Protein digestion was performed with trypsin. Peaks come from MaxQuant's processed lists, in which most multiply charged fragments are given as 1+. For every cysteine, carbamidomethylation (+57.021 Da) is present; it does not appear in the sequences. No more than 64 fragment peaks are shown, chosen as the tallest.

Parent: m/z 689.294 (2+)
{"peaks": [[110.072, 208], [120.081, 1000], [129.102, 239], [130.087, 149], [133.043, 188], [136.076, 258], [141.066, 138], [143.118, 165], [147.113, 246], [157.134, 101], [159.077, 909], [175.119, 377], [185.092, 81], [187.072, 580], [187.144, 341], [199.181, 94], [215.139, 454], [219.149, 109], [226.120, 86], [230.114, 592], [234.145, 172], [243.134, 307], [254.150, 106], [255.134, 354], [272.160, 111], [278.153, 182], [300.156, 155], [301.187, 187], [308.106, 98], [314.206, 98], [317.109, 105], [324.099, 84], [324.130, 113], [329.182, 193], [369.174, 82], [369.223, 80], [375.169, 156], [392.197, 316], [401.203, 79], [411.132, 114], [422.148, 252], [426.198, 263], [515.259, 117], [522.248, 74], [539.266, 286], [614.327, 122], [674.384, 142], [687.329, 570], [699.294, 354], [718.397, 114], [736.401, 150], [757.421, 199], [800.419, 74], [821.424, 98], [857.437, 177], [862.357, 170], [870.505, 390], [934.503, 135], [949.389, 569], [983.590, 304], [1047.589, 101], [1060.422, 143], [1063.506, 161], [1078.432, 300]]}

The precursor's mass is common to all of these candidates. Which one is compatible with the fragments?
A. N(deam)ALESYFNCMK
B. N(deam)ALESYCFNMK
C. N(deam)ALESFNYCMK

Answer: B
Ion matches (b and y): 8 for A, 10 for B and 7 for C.

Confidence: 98%
Fragment assignments: 120.081 -> immonium F, 129.102 -> y1-H2O, 130.087 -> y1-NH3, 133.043 -> immonium C(cam), 136.076 -> immonium Y, 147.113 -> y1, 159.077 -> a2, 187.072 -> b2, 215.139 -> LE-CO internal, 243.134 -> LE internal, 272.160 -> a3, 278.153 -> y2, 300.156 -> b3, 308.106 -> CF internal, 324.099 -> YC internal, 375.169 -> y3-NH3, 392.197 -> y3, 401.203 -> ALES internal, 411.132 -> SYC internal, 422.148 -> CFN internal, 539.266 -> y4, 699.294 -> y5, 862.357 -> y6, 949.389 -> y7, 1060.422 -> y8-H2O, 1078.432 -> y8